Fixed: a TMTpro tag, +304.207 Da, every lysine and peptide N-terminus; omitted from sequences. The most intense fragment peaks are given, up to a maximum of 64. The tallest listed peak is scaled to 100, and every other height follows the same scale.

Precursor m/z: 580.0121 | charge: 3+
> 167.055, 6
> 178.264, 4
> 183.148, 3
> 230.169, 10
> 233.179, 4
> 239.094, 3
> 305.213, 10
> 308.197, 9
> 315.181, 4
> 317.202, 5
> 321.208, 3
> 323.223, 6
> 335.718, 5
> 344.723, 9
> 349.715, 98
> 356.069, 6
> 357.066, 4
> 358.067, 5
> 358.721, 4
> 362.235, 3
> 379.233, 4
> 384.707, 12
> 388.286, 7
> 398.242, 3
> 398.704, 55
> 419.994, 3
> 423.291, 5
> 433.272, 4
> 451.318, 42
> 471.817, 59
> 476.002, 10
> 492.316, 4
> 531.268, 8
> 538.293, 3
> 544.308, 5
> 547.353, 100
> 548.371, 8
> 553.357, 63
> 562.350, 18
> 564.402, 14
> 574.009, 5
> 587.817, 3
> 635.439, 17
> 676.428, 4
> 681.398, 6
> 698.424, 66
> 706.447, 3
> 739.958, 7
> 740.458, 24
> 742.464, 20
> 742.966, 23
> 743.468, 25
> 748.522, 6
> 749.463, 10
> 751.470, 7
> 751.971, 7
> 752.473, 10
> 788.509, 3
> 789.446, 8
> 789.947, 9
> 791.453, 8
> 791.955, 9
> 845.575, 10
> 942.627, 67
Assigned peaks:
cleaved tag	305.213
b3^2	308.197
b4-H3PO4^2	349.715
b1	362.235
PPLA internal	379.233
b5-H3PO4^2	398.242
b4^2	398.704
y5^2	423.291
y1	451.318
y6^2	471.817
PPLAI internal	492.316
p-H3PO4^3	547.353
y2	564.402
p-H2O^3	574.009
b8^2	587.817
y3	635.439
b4-H3PO4	698.424
y4	748.522
y5	845.575
y6	942.627
Possible peptides:
1) GPRT(ph)PPLAIK, near certain
Mods: phosphorylation on T4 | Calculated monoisotopic mass: 1737.0199 Da | Precursor mass error: -3.1 ppm | Intensity explained: 59% | Bonds covered: 8 of 9 | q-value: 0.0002 | Order taken from the database: P2-R3

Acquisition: Sample conditions: fraction: 1. Proteins were proteolysed with trypsin. Fragmentation = HCD.